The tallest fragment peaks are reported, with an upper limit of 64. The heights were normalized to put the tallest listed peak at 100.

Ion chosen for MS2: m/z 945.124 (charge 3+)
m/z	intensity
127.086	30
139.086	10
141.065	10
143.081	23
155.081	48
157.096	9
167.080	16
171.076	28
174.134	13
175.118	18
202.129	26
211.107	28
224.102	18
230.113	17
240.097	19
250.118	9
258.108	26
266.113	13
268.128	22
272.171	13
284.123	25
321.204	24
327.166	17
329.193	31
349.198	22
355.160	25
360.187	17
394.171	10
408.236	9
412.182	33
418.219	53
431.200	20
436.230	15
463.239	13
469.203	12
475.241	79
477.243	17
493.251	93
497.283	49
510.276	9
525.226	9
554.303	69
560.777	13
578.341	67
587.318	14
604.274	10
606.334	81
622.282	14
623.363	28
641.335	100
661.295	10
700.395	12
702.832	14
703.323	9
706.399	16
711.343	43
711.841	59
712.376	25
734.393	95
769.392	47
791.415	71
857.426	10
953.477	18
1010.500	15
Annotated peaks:
175.118 y_1
272.171 y_2
329.193 y_3
497.283 y_5
554.303 y_6
641.335 y_7
712.376 y_8
769.392 y_9
953.477 y_11
477.243 y_11^2
1010.500 y_12
711.343 y_16^2
202.129 b_1
349.198 b_2
436.230 b_3
493.251 b_4
606.334 b_5
734.393 b_6
791.415 b_7
560.777 y_13-18^2
702.832 y_16-17^2
418.219 b_3-18
475.241 b_4-18
174.134 a_1
321.204 a_2
408.236 a_3
578.341 a_5
706.399 a_6
127.086 internal GP-28
143.081 internal P[Oxidation]G-28
155.081 internal GP
171.076 internal P[Oxidation]G
211.107 internal PP[Oxidation]
230.113 internal EQ-28
240.097 internal EQ-18
258.108 internal EQ
266.113 internal PGE-18
268.128 internal GPP[Oxidation]
284.123 internal PGE
355.160 internal PP[Oxidation]GS
412.182 internal PGEQ
469.203 internal PGEQG
525.226 internal P[Oxidation]GPP[Oxidation]GS
711.841 y_16^2 M+1
Match: [iTRAQ4plex]-GFSGLQGPP[Oxidation]GPP[Oxidation]GSPGEQGPSGASGPAGPR (uncertain); else [iTRAQ4plex]-GFSGLQGPP[Oxidation]GPPGSP[Oxidation]GEQGPSGASGPAGPR (outside chance)
The peaks do not settle the modification site.
Precursor neutral mass: 2832.350 Da

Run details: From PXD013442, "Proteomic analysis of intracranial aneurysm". The sample originates from Homo sapiens. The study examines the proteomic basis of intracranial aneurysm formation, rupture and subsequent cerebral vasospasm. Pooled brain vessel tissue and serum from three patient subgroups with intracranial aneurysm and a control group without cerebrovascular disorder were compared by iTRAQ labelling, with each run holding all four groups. Conditions of this sample: material: brain vessel tissue; groups in itraq mix: control and three intracranial aneurysm subgroups (pooled). Proteolysis was carried out with trypsin. Acquired on LTQ Orbitrap with HCD.